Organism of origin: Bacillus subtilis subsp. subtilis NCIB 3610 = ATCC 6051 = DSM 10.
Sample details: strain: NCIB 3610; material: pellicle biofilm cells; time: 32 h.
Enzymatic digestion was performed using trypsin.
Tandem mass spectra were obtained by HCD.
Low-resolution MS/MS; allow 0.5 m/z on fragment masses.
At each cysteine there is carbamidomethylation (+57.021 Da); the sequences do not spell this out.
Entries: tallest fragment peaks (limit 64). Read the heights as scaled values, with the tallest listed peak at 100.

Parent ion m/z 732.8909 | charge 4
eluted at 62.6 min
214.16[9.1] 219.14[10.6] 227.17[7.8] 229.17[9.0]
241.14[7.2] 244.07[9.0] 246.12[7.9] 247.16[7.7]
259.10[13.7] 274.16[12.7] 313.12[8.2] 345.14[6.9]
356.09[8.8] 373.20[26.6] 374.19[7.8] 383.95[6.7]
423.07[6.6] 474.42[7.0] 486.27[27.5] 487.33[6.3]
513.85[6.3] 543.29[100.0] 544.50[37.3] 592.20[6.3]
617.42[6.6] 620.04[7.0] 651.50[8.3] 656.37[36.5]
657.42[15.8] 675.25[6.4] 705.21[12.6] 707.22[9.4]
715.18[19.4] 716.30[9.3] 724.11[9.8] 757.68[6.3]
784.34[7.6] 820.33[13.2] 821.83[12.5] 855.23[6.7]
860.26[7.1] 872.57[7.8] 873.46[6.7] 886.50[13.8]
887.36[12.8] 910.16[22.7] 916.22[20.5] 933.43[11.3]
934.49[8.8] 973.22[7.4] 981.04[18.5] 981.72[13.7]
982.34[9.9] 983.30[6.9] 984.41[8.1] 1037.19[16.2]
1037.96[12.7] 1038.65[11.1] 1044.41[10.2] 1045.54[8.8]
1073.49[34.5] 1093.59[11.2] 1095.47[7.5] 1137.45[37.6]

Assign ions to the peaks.
274.16 (y2 +VR), 373.20 (y3 +V), 486.27 (y4 +I), 543.29 (y5 +G), 656.37 (y6 +L), 784.34 (y7 +Q), 821.83 (y14 2+), 886.50 (y15 2+ +E), 313.12 (b3 +ALQ), 1044.41 (b9), 981.04 (b16 2+), 1073.49 (b18 2+ +LA), 1137.45 (b19 2+ +Q), 374.19 (y3 iso1), 487.33 (y4 iso1), 657.42 (y6 iso1)

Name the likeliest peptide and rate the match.
* ALQDEEKDDIEEFRLELAQLGIVVR	almost certain, 99%

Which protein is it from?
Uncharacterized protein YqeB (yqeB, P54447), residues 192 to 216.

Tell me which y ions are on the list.
y2, y3, y4, y5, y6, y7, y14 and y15.

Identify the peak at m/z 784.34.
For m/z 784.34, the assignment is y7: the last 7 residues (QLGIVVR), charge 1+.